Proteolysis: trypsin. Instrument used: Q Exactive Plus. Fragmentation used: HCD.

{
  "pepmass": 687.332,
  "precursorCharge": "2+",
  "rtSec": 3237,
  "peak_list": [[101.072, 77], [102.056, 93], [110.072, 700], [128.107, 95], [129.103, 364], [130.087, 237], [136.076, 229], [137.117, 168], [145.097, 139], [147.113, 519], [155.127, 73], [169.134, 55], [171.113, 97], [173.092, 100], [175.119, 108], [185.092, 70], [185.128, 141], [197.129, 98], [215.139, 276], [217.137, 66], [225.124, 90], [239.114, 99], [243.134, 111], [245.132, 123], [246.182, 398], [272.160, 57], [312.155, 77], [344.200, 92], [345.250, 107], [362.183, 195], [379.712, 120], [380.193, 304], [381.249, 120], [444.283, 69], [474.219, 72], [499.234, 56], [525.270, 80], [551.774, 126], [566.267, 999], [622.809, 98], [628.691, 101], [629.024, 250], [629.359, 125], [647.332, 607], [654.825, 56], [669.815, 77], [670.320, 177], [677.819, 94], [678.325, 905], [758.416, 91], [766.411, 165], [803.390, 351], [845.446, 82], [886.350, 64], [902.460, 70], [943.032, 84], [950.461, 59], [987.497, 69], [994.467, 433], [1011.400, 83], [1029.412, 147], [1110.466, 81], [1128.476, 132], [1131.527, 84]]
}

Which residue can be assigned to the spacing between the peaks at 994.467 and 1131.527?
It works out to 137.060, which fits histidine (H) (residue mass 137.059).

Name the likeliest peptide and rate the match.
  ELHC[Nethylmaleimide]SNGYVVK (high, 99%)

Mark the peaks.
147.113 -> y1, 246.182 -> y2, 345.250 -> y3, 766.411 -> y7, 994.467 -> y8, 1131.527 -> y9, 566.267 -> y9^2+, 622.809 -> y10^2+, 243.134 -> b2, 380.193 -> b3, 1029.412 -> b8, 1128.476 -> b9, 129.103 -> y1-18, 130.087 -> y1-17, 225.124 -> b2-18, 362.183 -> b3-18, 1011.400 -> b8-18, 1110.466 -> b9-18, 102.056 -> a1, 215.139 -> a2, 678.325 -> precursor-18^2+, 110.072 -> Imm-H, 136.076 -> Imm-Y

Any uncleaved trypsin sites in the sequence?
Missed sites: 0.

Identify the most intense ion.
The signal at m/z 566.267 corresponds to y9^2+, namely the last 9 residues (HCSNGYVVK), charge 2+.

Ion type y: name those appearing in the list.
y1, y2, y3, y7, y8, y9 and y10.